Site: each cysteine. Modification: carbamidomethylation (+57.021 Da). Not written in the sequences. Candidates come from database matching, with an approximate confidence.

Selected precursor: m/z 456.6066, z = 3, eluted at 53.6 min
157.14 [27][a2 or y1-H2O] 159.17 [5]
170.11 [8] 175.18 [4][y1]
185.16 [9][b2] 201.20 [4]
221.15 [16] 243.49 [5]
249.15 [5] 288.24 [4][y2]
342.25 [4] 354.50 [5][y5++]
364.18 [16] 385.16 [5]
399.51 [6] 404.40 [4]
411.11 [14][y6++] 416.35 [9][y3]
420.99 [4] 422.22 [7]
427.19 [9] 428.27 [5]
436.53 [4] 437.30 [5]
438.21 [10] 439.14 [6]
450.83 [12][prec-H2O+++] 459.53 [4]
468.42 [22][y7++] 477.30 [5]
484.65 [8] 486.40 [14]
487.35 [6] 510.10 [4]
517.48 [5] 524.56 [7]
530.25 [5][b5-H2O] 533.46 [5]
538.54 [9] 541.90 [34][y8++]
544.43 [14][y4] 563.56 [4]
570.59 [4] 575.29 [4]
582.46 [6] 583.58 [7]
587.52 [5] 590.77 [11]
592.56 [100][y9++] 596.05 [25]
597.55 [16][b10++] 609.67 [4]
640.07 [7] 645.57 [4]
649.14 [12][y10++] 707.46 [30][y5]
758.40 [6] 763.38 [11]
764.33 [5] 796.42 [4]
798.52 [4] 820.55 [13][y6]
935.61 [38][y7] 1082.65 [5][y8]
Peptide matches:
- ALTFDIYKKLR | 0.99
Mods: none; Formula: C65H106N16O16; Error: +0.5 ppm; Matched intensity: 55%

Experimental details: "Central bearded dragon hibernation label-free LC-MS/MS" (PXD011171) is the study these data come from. The biological source of the sample is Pogona vitticeps. The digest was prepared with trypsin. The experiment used Orbitrap Fusion Lumos as its mass spectrometer. Fragment tolerance: 0.5 m/z.